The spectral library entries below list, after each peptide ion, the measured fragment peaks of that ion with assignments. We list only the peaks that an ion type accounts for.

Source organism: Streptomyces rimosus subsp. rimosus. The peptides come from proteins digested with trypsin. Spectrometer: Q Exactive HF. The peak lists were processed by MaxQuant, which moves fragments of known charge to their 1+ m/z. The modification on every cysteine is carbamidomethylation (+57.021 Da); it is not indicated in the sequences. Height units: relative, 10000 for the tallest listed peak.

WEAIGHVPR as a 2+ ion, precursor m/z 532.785
m_z 84.05; height 1192; id imm E-H2O / m_z 86.10; height 10000; id imm L/I
m_z 102.06; height 1166; id imm E / m_z 110.07; height 3271; id imm H
m_z 112.09; height 852; id imm R-NH3 / m_z 158.09; height 801; id y1-NH3
m_z 159.09; height 4150; id imm W / m_z 173.09; height 2629; id internal EA-CO
m_z 175.12; height 4041; id y1 / m_z 195.09; height 538; id internal GH
m_z 201.09; height 1780; id internal EA / m_z 255.15; height 602; id y2-NH3
m_z 272.17; height 2350; id y2 / m_z 288.14; height 1260; id a2
m_z 316.13; height 1801; id b2 / m_z 371.24; height 950; id y3
m_z 387.17; height 1183; id b3 / m_z 508.30; height 535; id y4
m_z 565.32; height 3835; id y5 / m_z 678.41; height 1998; id y6
m_z 749.44; height 5000; id y7 / m_z 878.49; height 2157; id y8
ID confidence: 0.99

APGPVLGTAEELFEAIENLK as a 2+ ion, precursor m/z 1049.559
m_z 147.11; height 925; id y1 / m_z 155.08; height 1617; id internal PG
m_z 169.10; height 1078; id b2 / m_z 169.13; height 1595; id internal PV-CO
m_z 197.13; height 1093; id internal PV / m_z 226.12; height 904; id b3
m_z 252.13; height 556; id internal PGP / m_z 254.15; height 1715; id internal GPV
m_z 260.20; height 1038; id y2 / m_z 277.12; height 867; id internal FE
m_z 310.21; height 548; id internal PVL / m_z 351.20; height 4036; id internal PGPV
m_z 357.21; height 657; id y3-NH3 / m_z 367.23; height 639; id internal GPVL
m_z 374.24; height 1968; id y3 / m_z 394.25; height 1921; id a5
m_z 422.24; height 2434; id b5 / m_z 464.29; height 2360; id internal PGPVL
m_z 485.27; height 865; id y4-H2O / m_z 503.28; height 2837; id y4
m_z 507.33; height 2247; id a6 / m_z 521.31; height 504; id internal PGPVLG
m_z 535.33; height 2532; id b6 / m_z 592.35; height 595; id b7
m_z 616.37; height 1698; id y5 / m_z 675.39; height 760; id b8-H2O
m_z 687.41; height 2278; id y6 / m_z 693.40; height 546; id b8
m_z 816.45; height 1663; id y7 / m_z 893.48; height 663; id b10
m_z 963.52; height 2573; id y8 / m_z 1022.52; height 2089; id b11
m_z 1076.61; height 1213; id y9 / m_z 1135.60; height 3516; id b12
m_z 1205.64; height 1537; id y10 / m_z 1282.67; height 1869; id b13
m_z 1334.69; height 1968; id y11 / m_z 1393.71; height 538; id b14-H2O
m_z 1405.72; height 2603; id y12 / m_z 1411.72; height 2358; id b14
m_z 1482.75; height 1991; id b15 / m_z 1506.77; height 2195; id y13
m_z 1545.77; height 1663; id y14-H2O / m_z 1563.79; height 10000; id y14
m_z 1658.85; height 605; id y15-H2O / m_z 1676.88; height 4399; id y15
m_z 1775.94; height 524; id y16 / m_z 1873.00; height 1356; id y17
m_z 1912.01; height 726; id y18-H2O / m_z 1930.03; height 2034; id y18
m_z 2009.05; height 771; id y19-H2O / m_z 2027.07; height 3027; id y19
m_z 2098.10; height 8096; id precursor
ID confidence: 0.99